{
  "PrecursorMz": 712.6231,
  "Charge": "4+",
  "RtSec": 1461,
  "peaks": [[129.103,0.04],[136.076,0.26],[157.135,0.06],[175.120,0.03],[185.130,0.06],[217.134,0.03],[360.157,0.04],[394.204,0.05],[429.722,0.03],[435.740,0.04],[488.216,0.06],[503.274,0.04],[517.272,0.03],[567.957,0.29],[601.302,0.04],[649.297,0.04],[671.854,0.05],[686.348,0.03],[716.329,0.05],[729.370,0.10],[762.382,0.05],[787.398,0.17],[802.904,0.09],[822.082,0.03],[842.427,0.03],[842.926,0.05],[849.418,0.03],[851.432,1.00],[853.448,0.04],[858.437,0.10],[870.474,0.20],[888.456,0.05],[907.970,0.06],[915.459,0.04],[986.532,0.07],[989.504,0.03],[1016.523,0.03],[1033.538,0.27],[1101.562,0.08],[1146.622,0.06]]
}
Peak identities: 858.437 [y8]; 429.722 [y8++]; 915.459 [y9]; 671.854 [y14++]; 729.370 [y15++]; 601.302 [y18+++]; 129.103 [y1-H2O]; 907.970 [b18-NH3++]
Candidates, best first:
1. AM(ox)VSRLSATIRGMDLAAATGPAM(ox)PLDAK, 30%
2. AMVSRLSATIRGM(ox)DLAAATGPAM(ox)PLDAK, 25%
3. something else, 45%
The fragments leave the site open.
Neutral mass: 2846.463 Da

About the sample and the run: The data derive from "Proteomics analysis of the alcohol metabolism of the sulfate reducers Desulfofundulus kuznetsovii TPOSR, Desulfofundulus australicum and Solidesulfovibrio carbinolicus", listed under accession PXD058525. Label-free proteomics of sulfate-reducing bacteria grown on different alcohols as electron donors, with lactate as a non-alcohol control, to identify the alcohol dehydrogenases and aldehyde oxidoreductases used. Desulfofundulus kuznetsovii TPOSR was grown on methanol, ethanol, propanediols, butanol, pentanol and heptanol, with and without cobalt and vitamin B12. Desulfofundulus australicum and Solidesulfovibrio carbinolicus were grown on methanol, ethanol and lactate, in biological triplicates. Protease for the digest: trypsin. For these measurements the instrument was Orbitrap Exploris 480 and fragmentation was done by HCD.